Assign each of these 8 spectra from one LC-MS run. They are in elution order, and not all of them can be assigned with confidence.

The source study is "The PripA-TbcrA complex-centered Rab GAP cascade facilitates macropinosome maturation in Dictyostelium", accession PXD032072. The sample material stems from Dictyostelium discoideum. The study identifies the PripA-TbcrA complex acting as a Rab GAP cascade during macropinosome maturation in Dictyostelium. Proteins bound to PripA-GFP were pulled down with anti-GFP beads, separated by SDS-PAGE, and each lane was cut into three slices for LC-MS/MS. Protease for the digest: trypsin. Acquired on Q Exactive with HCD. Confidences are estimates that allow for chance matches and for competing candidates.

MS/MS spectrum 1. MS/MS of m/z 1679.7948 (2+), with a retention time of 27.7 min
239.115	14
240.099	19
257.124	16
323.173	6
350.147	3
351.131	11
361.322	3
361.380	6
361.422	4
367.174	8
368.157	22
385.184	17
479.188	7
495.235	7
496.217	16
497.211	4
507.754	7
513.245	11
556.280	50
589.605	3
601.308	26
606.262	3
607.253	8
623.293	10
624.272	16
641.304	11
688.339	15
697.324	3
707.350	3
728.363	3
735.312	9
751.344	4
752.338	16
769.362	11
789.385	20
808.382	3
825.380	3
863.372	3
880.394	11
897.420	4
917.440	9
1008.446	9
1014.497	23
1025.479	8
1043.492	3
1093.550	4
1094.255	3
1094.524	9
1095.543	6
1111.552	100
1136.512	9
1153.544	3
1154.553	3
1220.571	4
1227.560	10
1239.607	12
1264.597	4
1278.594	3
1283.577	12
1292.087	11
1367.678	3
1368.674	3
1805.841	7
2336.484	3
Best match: LQLEQLEEQQQQQQSQQQQQQQQTSTTS
Assignment confidence: 90%
Competing matches: nothing close
Modified residues: none
Formula: C134H220N44O57
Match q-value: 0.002
From protein: Elongator complex protein 1 (elp1, Q54Q66)
Assigned peaks:
  496.217 y5
  624.272 y6
  752.338 y7
  880.394 y8
  1008.446 y9
  1136.512 y10
  1264.597 y11
  1111.552 b9
  1239.607 b10
  1367.678 b11
  606.262 y6-H2O
  607.253 y6-NH3
  735.312 y7-NH3
  863.372 y8-NH3
  1093.550 b9-H2O
  1094.524 b9-NH3
  1368.674 b11 13C

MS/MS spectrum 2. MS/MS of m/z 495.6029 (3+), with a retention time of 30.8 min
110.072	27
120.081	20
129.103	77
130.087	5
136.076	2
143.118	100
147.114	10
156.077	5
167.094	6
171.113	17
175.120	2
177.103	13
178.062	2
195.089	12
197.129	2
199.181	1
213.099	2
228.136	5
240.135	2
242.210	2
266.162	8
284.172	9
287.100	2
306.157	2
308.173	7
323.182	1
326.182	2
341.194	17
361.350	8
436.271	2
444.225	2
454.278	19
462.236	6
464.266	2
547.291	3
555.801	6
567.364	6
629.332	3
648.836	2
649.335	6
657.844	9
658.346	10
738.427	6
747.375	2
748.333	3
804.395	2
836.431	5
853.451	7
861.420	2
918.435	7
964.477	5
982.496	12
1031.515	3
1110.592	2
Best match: GIGFKEDGNILGHK
Assignment confidence: 75%
Competing matches: nothing close
Assigned peaks:
  147.114 y1
  284.172 y2
  341.194 y3
  454.278 y4
  567.364 y5
  738.427 y7
  853.451 y8
  982.496 y9
  1110.592 y10
  555.801 y10^2
  629.332 y11^2
  657.844 y12^2
  171.113 b2
  228.136 b3
  747.375 b7
  804.395 b8
  918.435 b9
  1031.515 b10
  129.103 y1-H2O
  130.087 y1-NH3
  266.162 y2-H2O
  323.182 y3-H2O
  436.271 y4-H2O
  836.431 y8-NH3
  964.477 y9-H2O
  547.291 y10-NH3^2
  648.836 y12-H2O^2
  649.335 y12-NH3^2
  143.118 a2
  167.094 GH-CO internal
  195.089 GH internal
  287.100 DGN internal
  308.173 LGH internal
  462.236 GFKE internal
  110.072 H immonium
  120.081 F immonium
  658.346 y12^2 13C

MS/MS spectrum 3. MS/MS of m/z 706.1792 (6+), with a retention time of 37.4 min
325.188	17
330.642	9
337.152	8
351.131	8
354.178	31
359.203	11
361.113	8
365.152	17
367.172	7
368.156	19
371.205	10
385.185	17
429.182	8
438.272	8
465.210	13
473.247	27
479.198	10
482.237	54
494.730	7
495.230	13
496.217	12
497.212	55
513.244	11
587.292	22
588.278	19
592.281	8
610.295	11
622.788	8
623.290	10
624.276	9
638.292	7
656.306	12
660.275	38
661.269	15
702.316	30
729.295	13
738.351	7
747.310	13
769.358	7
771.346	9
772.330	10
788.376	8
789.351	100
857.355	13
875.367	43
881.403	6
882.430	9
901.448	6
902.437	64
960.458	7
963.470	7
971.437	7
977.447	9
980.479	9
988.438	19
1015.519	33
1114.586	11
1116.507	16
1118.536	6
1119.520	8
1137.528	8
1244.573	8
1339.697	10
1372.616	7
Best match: HGSTNYSQLQQQQQQPQQQPQQQSSPQVIISNN[+0.9840]NSPR
Assignment confidence: 50%
Competing matches: HGSTNYSQLQQQQQQPQQQPQQQSSPQVIISN[+0.9840]NNSPR, probability 45%
The doubt is over which residue is modified.
From protein: PH domain-containing protein DDB_G0275795 (DDB_G0275795, Q1ZXL0)
Assigned peaks (best match):
  359.203 y3
  473.247 y4
  588.278 y5
  702.316 y6
  789.351 y7
  902.437 y8
  1015.519 y9
  1114.586 y10
  1339.697 y12
  497.212 b5
  660.275 b6
  330.642 b6^2
  747.310 b7
  875.367 b8
  988.438 b9
  494.730 b9^2
  1116.507 b10
  1244.573 b11
  622.788 b11^2
  1372.616 b12
  1119.520 b19^2
  771.346 y7-H2O
  772.330 y7-NH3
  365.152 b4-H2O
  479.198 b5-H2O
  729.295 b7-H2O
  857.355 b8-H2O
  429.182 b8-H2O^2
  971.437 b9-NH3
  960.458 a9
  325.188 PQV internal
  354.178 QQP internal
  385.185 QQQ internal
  438.272 PQVI internal
  482.237 QQQP internal
  513.244 QQQQ internal
  656.306 PQQQSS internal
  623.290 b11^2 13C

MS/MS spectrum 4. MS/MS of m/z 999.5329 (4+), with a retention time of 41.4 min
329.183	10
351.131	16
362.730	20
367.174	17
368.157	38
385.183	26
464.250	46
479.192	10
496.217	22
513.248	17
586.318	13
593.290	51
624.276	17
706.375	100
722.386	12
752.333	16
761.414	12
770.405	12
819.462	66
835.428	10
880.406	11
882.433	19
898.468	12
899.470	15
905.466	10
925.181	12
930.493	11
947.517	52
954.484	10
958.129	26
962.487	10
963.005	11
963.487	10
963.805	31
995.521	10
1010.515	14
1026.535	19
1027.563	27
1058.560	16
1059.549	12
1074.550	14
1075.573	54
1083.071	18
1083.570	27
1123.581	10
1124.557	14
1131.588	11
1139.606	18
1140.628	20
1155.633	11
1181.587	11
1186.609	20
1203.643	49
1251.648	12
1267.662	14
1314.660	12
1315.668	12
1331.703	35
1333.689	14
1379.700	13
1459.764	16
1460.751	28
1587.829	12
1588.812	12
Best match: KEEAKSLQIQQQQQQQQLLQQQQQQQILESTTR selected as M+2
Assignment confidence: 95%
Competing matches: nothing close
Modified residues: none
Formula: C166H282N54O60
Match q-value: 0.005
From protein: PH domain-containing protein DDB_G0275795 (DDB_G0275795, Q1ZXL0)
Assigned peaks:
  464.250 y4
  593.290 y5
  706.375 y6
  819.462 y7
  947.517 y8
  1075.573 y9
  1203.643 y10
  1331.703 y11
  1459.764 y12
  1587.829 y13
  586.318 b5
  1027.563 b9
  1155.633 b10
  770.405 b13^2
  898.468 b15^2
  962.487 b16^2
  1026.535 b17^2
  1083.071 b18^2
  722.386 b18^3
  1139.606 b19^2
  1267.662 b21^2
  930.493 y8-NH3
  1058.560 y9-NH3
  1186.609 y10-NH3
  1314.660 y11-NH3
  963.005 y16-NH3^2
  761.414 b13-H2O^2
  1074.550 b18-NH3^2
  329.183 EAK internal
  385.183 QQQ internal
  1083.570 b18^2 13C
  1315.668 y11-NH3 13C

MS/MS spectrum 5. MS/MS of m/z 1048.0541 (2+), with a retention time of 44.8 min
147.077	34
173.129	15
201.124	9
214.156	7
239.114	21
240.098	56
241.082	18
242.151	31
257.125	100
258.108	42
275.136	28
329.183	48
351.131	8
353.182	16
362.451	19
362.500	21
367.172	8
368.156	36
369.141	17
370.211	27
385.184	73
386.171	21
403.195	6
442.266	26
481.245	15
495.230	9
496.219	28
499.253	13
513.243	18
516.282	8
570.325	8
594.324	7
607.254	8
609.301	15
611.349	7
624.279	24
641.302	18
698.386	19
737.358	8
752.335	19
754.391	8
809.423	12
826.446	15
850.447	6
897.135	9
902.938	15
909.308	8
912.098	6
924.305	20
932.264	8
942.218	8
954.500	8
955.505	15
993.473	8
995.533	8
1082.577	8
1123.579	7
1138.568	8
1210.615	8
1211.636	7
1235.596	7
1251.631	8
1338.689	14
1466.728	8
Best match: SLQIQQQQQQQQLLQQQ
Assignment confidence: 99%
Competing matches: nothing close
Modified residues: none
Formula: C87H147N29O31
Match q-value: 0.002
From protein: PH domain-containing protein DDB_G0275795 (DDB_G0275795, Q1ZXL0)
Assigned peaks:
  147.077 y1
  275.136 y2
  403.195 y3
  516.282 y4
  201.124 b2
  329.183 b3
  442.266 b4
  570.325 b5
  698.386 b6
  826.446 b7
  954.500 b8
  1082.577 b9
  1210.615 b10
  1338.689 b11
  1466.728 b12
  257.125 y2-H2O
  258.108 y2-NH3
  385.184 y3-H2O
  386.171 y3-NH3
  499.253 y4-NH3
  809.423 b7-NH3
  173.129 a2
  370.211 QIQ internal
  513.243 QQQQ internal

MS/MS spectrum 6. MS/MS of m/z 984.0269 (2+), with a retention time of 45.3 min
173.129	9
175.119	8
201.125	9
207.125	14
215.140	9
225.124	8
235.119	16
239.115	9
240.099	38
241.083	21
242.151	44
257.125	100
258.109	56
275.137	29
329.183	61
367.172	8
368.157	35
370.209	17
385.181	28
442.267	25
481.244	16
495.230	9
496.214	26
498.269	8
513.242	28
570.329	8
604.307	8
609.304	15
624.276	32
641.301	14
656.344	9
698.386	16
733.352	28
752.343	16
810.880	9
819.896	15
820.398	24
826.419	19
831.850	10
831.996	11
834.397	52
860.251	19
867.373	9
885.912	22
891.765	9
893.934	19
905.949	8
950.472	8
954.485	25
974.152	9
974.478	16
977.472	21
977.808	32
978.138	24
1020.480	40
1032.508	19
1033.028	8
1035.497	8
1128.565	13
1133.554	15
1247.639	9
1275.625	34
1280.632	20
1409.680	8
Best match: SLQIQQQQQQQQLLQQ
Assignment confidence: 80%
Competing matches: nothing close
Assigned peaks:
  275.137 y2
  201.125 b2
  329.183 b3
  442.267 b4
  570.329 b5
  698.386 b6
  257.125 y2-H2O
  258.109 y2-NH3
  370.209 y3-H2O
  173.129 a2

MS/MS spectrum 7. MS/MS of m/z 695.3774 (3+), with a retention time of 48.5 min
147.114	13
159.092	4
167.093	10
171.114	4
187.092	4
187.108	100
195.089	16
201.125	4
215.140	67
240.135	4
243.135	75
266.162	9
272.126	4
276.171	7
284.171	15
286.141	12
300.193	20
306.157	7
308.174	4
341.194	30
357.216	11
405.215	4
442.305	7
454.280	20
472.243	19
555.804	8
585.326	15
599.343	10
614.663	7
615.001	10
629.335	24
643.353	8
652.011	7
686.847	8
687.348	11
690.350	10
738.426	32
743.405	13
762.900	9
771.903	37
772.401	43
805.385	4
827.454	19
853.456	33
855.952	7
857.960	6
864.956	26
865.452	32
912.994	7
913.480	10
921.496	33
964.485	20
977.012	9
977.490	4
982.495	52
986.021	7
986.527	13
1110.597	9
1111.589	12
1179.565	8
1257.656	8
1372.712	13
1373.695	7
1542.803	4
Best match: IELK[+58.0055]GIDFKEDGNILGHK
Assignment confidence: 75%
Competing matches: nothing close
Assigned peaks:
  147.114 y1
  284.171 y2
  341.194 y3
  454.280 y4
  738.426 y7
  853.456 y8
  982.495 y9
  1110.597 y10
  555.804 y10^2
  1257.656 y11
  629.335 y11^2
  686.847 y12^2
  1542.803 y14
  771.903 y14^2
  864.956 y15^2
  921.496 y16^2
  614.663 y16^3
  986.021 y17^2
  243.135 b2
  599.343 b5
  827.454 b7
  266.162 y2-H2O
  964.485 y9-H2O
  762.900 y14-H2O^2
  855.952 y15-H2O^2
  912.994 y16-NH3^2
  977.012 y17-H2O^2
  977.490 y17-NH3^2
  215.140 a2
  167.093 GH-CO internal
  171.114 GI internal
  195.089 GH internal
  276.171 FK internal
  286.141 GID internal
  300.193 LK[+58.0055] internal
  308.174 LGH internal
  357.216 LK[+58.0055]G internal
  405.215 FKE internal
  472.243 K[+58.0055]GID internal
  615.001 y16^3 13C
  687.348 y12^2 13C
  772.401 y14^2 13C
  865.452 y15^2 13C
  986.527 y17^2 13C

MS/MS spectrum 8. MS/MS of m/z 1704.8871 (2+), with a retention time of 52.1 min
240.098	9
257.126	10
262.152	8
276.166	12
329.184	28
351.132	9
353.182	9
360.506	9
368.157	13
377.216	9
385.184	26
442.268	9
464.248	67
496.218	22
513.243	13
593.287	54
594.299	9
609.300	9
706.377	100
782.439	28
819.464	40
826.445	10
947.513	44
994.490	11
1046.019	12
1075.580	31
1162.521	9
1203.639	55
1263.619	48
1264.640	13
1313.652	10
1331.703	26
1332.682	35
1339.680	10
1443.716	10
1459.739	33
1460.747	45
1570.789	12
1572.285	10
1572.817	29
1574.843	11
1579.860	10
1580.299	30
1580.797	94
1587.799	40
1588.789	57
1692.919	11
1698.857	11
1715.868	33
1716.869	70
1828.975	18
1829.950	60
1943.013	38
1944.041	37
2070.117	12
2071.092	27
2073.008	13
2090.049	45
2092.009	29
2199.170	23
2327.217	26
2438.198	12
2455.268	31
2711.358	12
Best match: SLQIQQQQQQQQLLQQQQ[+0.9840]QQQILESTTR
Assignment confidence: 60%
Competing matches: SLQIQQQQQQQQLLQQQ[+0.9840]QQQQILESTTR, probability 25%; SLQIQQQQQQQQLLQ[+0.9840]QQQQQQILESTTR, probability 5%
The doubt is over which residue is modified.
From protein: PH domain-containing protein DDB_G0275795 (DDB_G0275795, Q1ZXL0)
Assigned peaks (best match):
  276.166 y2
  377.216 y3
  464.248 y4
  593.287 y5
  706.377 y6
  819.464 y7
  947.513 y8
  1075.580 y9
  1203.639 y10
  1332.682 y11
  1460.747 y12
  1588.789 y13
  1716.869 y14
  1829.950 y15
  1943.013 y16
  2071.092 y17
  2199.170 y18
  2327.217 y19
  2455.268 y20
  2711.358 y22
  329.184 b3
  442.268 b4
  826.445 b7
  1692.919 b14
  1443.716 y12-NH3
  1570.789 y13-H2O
  1698.857 y14-H2O
  2438.198 y20-NH3
  257.126 QQ internal
  385.184 QQQ internal
  513.243 QQQQ internal